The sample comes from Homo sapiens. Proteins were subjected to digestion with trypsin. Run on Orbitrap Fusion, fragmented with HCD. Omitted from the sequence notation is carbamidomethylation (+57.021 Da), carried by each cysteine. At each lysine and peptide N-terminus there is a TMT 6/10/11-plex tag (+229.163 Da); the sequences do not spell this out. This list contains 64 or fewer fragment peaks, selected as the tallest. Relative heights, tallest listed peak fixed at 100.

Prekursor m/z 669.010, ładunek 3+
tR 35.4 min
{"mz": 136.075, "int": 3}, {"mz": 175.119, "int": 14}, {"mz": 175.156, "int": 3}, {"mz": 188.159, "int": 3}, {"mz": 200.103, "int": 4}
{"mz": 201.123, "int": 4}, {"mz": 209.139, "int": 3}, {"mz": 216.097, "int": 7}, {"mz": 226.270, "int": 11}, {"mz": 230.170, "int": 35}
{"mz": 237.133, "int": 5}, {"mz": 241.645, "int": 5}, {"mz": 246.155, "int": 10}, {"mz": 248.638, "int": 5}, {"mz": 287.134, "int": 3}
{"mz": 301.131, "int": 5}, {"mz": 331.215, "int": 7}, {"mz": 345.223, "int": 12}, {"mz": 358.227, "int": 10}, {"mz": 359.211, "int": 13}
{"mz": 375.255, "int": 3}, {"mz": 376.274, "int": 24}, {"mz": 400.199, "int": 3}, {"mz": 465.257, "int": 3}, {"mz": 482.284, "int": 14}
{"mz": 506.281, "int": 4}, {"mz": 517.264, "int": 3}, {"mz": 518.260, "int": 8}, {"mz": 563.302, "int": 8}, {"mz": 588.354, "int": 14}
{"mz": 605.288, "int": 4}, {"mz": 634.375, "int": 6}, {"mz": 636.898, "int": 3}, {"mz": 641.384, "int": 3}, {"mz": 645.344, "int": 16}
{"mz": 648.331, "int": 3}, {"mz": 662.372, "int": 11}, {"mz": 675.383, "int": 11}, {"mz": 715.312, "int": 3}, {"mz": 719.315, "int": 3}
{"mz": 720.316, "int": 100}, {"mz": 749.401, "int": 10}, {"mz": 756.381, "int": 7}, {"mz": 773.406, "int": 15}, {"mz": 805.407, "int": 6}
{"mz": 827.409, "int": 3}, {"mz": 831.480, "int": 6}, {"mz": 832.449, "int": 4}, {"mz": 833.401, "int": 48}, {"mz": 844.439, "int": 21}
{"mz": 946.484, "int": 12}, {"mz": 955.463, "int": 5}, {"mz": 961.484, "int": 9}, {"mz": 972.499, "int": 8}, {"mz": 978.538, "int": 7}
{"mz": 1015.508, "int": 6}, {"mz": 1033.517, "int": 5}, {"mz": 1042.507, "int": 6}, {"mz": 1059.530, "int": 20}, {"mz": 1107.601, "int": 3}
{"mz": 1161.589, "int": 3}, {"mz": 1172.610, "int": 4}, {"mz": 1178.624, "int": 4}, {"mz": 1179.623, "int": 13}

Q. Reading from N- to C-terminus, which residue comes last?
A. Arginine, symbol R.

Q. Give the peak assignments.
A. 175.119 -> y1 +R | 246.155 -> y2 +A | 345.223 -> y3 +V | 482.284 -> y4 +H | 241.645 -> y4^2+ | 645.344 -> y5 +Y | 773.406 -> y6 +Q | 844.439 -> y7 +A | 972.499 -> y8 +Q | 1059.530 -> y9 +S | 1172.610 -> y10 +L | 358.227 -> b1 +Q | 518.260 -> b2 +C | 605.288 -> b3 +S | 720.316 -> b4 +D | 833.401 -> b5 +L | 946.484 -> b6 +L | 1033.517 -> b7 +S | 465.257 -> y4-17 | 756.381 -> y6-17 | 827.409 -> y7-17 | 955.463 -> y8-17 | 1042.507 -> y9-17 | 1015.508 -> b7-18 | 805.407 -> a5 | 200.103 -> int QA | 201.123 -> int LS | 209.139 -> int HV-28 | 216.097 -> int SQ | 237.133 -> int HV | 287.134 -> int SQA | 301.131 -> int YH | 400.199 -> int YHV | 136.075 -> Imm-Y | 230.170 -> cleaved tag

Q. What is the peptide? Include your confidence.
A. QCSDLLSQAQYHVAR
Certainty: firm
Also possible: -

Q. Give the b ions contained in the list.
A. b1, b2, b3, b4, b5, b6 and b7.

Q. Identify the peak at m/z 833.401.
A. m/z 833.401, ion b5, the first 5 residues (QCSDL), charge 1+.

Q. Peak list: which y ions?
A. y1, y2, y3, y4, y5, y6, y7, y8, y9 and y10.